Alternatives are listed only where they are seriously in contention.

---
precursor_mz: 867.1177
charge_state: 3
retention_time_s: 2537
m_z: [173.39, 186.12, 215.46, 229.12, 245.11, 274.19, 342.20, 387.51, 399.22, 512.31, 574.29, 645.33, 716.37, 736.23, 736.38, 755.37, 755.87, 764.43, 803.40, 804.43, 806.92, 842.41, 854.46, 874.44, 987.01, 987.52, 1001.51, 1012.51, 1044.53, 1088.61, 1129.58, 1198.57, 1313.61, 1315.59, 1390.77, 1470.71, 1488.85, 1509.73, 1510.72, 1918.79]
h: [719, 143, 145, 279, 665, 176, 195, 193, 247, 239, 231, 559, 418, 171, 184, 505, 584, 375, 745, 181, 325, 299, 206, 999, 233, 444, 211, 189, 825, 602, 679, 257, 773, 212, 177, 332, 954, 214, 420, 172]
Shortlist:
1. DLLGIN[Deamidated]GGIFKPQ[Deamidated]GEAIASAAANDVR (confidence 0.99)
Modified residues: deamidation on N6 and deamidation on Q13; Matched intensity: 46%; Cleavages seen: 14 of 25; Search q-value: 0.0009; Species: Ferrimicrobium acidiphilum; Residues whose order the peaks leave open: D1-L2, G7-I9, F10-K11, P12-A16, A22-D24, V25-R26
Ions assigned: 229.12 = b2+, 274.19 = y2+, 342.20 = b3+, 399.22 = b4+, 512.31 = b5+, 574.29 = y5+, 645.33 = y6+, 716.37 = y7+, 803.40 = y8+, 806.92 = b16++, 854.46 = b9+, 874.44 = y9+, 987.01 = y20++, 987.52 = y10+, 1044.53 = y21++, 1129.58 = y23++, 1470.71 = y15+

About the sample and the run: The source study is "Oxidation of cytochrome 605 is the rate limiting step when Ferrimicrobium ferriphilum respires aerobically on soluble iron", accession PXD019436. Sample origin: Ferrimicrobium acidiphilum DSM 19497. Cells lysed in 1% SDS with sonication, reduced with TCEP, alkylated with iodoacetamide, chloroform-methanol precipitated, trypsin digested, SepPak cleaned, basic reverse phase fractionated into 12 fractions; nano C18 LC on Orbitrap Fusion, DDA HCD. Proteins were digested with trypsin. Setup: Orbitrap Fusion, HCD.